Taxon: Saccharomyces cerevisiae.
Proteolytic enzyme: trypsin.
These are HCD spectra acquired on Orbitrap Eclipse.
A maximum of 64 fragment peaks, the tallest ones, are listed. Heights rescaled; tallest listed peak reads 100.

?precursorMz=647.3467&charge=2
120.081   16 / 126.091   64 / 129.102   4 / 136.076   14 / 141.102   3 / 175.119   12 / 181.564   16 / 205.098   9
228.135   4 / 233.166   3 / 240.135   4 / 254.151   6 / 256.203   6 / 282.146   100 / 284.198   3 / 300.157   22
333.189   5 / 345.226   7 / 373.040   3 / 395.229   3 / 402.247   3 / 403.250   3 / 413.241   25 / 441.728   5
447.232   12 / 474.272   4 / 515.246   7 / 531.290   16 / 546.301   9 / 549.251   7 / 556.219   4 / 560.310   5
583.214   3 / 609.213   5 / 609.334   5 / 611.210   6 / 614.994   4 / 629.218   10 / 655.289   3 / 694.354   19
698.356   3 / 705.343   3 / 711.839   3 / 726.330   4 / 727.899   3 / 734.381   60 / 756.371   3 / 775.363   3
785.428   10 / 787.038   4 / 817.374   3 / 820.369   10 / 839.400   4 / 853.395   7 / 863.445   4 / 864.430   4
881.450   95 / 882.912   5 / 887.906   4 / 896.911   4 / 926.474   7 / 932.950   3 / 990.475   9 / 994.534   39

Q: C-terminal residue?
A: That is arginine (R).

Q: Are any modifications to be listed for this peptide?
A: Affirmative: acetylation on the N-terminus and acetylation on K2.

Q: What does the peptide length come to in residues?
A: The peptide has 11 residues.

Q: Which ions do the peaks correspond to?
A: F immonium = 120.081, K(ac)-NH3 immonium = 126.091, y1 = 175.119, int. K[+42.0106]L-CO = 256.203, b2-H2O = 282.146, int. K[+42.0106]L = 284.198, b2 = 300.157, y3 = 333.189, b3-H2O = 395.229, b3 = 413.241, y4 = 447.232, y5 = 546.301, b4 = 560.310, y7 = 734.381, y8-H2O = 863.445, y8-NH3 = 864.430, y8 = 881.450, y9 = 994.534

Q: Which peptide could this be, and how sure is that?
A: [+42.0106]-SK[+42.0106]LFSTVNSAR
Est. probability: 99%
Close rivals: none

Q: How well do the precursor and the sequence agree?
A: Taking 647.3435 as the calculated m/z, the error equals +4.9 ppm.

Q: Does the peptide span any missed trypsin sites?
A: Missed cleavages: none.